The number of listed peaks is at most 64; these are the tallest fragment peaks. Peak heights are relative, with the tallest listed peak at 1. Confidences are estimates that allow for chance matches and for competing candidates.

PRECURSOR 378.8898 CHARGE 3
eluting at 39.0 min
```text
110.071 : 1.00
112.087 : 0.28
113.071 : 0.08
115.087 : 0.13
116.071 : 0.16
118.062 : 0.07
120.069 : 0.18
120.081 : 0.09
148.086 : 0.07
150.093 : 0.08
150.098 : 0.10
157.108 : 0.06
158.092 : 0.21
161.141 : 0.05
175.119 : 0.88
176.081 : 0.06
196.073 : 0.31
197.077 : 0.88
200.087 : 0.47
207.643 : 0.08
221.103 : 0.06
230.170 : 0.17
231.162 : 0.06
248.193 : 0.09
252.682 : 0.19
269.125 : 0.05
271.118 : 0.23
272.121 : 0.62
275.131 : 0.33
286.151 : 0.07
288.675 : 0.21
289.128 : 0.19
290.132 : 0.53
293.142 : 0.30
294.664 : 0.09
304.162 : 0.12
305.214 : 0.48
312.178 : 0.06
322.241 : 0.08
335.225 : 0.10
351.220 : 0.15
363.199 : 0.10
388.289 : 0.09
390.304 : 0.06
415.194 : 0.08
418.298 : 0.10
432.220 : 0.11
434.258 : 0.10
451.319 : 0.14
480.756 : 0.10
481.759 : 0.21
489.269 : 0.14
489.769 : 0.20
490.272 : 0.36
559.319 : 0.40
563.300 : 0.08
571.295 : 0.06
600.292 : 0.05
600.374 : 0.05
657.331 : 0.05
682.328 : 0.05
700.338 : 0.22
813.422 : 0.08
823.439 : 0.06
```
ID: (tmtpro)-RDPVSTR
Certainty: 85%
Could also be: another sequence or form (15%)
PTMs: a TMTpro tag on the N-terminus
Calculated monoisotopic mass: 1133.6478 Da
Bonds covered: 4 of 6
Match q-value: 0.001
Species: Homo sapiens
Order not shown by the fragments: P3-V4, S5-T6
Ion assignments: 175.119: y1; 305.214: cleaved tag; 559.319: y5; 112.087: imm(R-NH3); 288.675: b2^2; 158.092: y1-NH3; 363.199: y3; 231.162: b1^2; 157.108: y1-H2O

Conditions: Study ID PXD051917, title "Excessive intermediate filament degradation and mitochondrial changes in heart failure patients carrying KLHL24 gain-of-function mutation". Material from Homo sapiens was analysed. Enzymatic digestion was performed using trypsin. Mass spectrometer Orbitrap Exploris 480, fragmentation HCD.